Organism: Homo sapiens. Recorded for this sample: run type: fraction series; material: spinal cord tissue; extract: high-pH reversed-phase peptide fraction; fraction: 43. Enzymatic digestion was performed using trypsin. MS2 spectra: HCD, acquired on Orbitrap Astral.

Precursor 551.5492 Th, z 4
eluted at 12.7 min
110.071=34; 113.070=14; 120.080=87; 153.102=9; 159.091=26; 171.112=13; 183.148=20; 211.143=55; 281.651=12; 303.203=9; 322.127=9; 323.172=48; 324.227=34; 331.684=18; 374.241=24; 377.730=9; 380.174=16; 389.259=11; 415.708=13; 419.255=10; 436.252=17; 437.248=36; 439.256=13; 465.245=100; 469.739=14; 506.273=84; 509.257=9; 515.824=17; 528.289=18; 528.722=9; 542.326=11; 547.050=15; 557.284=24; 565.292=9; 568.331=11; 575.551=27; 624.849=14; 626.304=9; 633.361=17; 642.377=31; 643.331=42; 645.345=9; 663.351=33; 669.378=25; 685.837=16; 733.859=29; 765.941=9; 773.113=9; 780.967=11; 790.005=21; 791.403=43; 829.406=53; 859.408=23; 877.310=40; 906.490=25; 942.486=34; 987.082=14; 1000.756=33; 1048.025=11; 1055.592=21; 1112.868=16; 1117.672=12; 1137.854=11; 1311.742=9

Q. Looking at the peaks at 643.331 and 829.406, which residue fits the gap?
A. The step is 186.075; tryptophan (W) has residue mass 186.079 and matches it.

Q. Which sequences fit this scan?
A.
1) (tmtpro)-C(cam)PTQFPLILWHPYAR, 0.99

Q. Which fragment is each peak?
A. b1 (465.245) | imm(F) (120.080) | y4 (506.273) | internal PL (211.143) | y6 (829.406) | b4 (791.403) | y5 (643.331) | a1 (437.248) | internal PLI (324.227) | imm(H) (110.071) | y7 (942.486) | b3 (663.351) | imm(W) (159.091) | y8 (1055.592) | internal PL-CO (183.148) | y8^2+ (528.289) | y10^2+ (633.361) | p-H2O^4+ (547.050) | y10-NH3^2+ (624.849) | y5-NH3 (626.304) | b3-H2O (645.345)

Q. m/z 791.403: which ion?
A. The annotation at m/z 791.403 is b4, which stands for the first 4 residues (CPTQ), charge 1+.

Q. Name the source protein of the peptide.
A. Protein Niban 2 (NIBAN2, Q96TA1), residues 154 to 168.

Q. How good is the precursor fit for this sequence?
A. Theoretical m/z = 551.5506, thus error = -2.5 ppm.

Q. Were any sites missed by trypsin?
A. Missed cleavages: none.